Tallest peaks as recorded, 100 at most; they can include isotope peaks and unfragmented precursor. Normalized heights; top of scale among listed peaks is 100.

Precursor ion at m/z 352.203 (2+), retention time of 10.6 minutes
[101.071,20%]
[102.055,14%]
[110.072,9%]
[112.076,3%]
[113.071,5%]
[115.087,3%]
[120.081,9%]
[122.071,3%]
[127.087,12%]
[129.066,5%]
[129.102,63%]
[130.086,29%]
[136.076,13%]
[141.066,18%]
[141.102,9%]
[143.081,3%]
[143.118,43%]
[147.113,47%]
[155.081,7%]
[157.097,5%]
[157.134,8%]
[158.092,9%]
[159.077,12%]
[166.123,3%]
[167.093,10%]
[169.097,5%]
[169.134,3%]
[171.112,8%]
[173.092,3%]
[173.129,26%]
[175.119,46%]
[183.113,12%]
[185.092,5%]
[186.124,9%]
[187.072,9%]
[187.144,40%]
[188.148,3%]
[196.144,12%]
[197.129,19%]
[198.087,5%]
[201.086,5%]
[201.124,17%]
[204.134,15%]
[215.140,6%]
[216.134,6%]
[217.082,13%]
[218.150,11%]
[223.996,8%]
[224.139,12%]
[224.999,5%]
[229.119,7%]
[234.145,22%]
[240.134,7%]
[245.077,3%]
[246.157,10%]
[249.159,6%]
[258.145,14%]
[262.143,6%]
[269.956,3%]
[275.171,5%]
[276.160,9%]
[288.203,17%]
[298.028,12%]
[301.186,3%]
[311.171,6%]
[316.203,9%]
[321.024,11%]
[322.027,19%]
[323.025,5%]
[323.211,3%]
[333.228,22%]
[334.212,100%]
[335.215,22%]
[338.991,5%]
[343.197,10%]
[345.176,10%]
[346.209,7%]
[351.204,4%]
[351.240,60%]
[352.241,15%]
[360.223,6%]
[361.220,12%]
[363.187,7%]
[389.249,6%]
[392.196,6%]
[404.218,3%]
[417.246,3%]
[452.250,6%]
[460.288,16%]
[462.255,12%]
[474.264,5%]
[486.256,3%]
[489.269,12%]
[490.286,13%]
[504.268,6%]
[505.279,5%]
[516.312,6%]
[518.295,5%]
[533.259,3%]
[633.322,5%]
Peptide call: TLEAAAK, fairly high, 85%
Mods: none
Theoretical neutral mass: 702.3912 Da
Intensity explained: 23%
Bond coverage: 4 of 6
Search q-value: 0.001
Observed mass: 702.391 Da
Order not shown by the fragments: T1-L2
Peak annotations: 102.055 imm E, 129.102 y1-H2O, 130.086 y1-NH3, 147.113 y1, 187.144 a2, 188.148 a2+i, 197.129 b2-H2O, 201.124 y2-NH3, 215.140 b2, 218.150 y2, 343.197 p-H2O²⁺, 360.223 y4, 486.256 b5, 489.269 y5

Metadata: Digested with trypsin. The fragmentation method was HCD, and the measurements were made on Q Exactive.